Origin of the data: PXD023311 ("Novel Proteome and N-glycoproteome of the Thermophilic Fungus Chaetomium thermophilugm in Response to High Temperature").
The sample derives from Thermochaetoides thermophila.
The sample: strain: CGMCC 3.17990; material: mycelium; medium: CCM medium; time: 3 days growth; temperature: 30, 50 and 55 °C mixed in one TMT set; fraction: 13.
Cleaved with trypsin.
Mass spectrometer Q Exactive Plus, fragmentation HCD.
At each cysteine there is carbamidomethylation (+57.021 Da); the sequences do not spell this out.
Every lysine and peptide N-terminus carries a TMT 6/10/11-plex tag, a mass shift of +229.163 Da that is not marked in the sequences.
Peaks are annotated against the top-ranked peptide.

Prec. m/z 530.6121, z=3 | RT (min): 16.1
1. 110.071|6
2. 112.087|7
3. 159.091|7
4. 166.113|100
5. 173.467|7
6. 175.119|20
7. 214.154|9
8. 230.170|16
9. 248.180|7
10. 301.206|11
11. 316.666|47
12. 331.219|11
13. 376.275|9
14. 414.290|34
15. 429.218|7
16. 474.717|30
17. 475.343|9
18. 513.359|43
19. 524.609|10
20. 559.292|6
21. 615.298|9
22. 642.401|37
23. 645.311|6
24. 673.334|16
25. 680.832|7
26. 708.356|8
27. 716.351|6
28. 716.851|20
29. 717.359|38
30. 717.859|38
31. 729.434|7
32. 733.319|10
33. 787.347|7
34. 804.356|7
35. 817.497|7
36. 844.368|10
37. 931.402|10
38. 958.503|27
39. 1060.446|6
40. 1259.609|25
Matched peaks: y_1 +R at 175.12, y_2 +R at 331.22, y_2++ at 166.11, y_4++ +WD at 316.67, y_8++ at 474.72, y_11++ +LVE at 645.31, b_1 +A at 301.21, b_2 +L at 414.29, b_3 +V at 513.36, b_4 +E at 642.40, b_5 +S at 729.43, b_8 +GGD at 958.50, b_10 +WD at 1259.61, b_11++ +R at 708.36, y_3-NH3 at 429.22, y_4-NH3 at 615.30, y_6-NH3 at 787.35, y_7-NH3 at 844.37, y_8-NH3 at 931.40, y_9-NH3 at 1060.45, prec-H2O+++ at 524.61, imm. R-NH3 at 112.09, imm. W at 159.09, whole tag at 230.17
Top candidate: ALVESGGDWDRR (almost certain, 99%)
Modifications: only the fixed ones
Formula: C65[13C]4H109N20[15N]O22
Share of listed intensity explained: 71%
Bonds covered: 8 of 11
Protein match: 26S proteasome regulatory subunit-like protein (CTHT_0044010, G0S8Z7)
Taxon: Chaetomium thermophilum
Observed mass: 1588.814 Da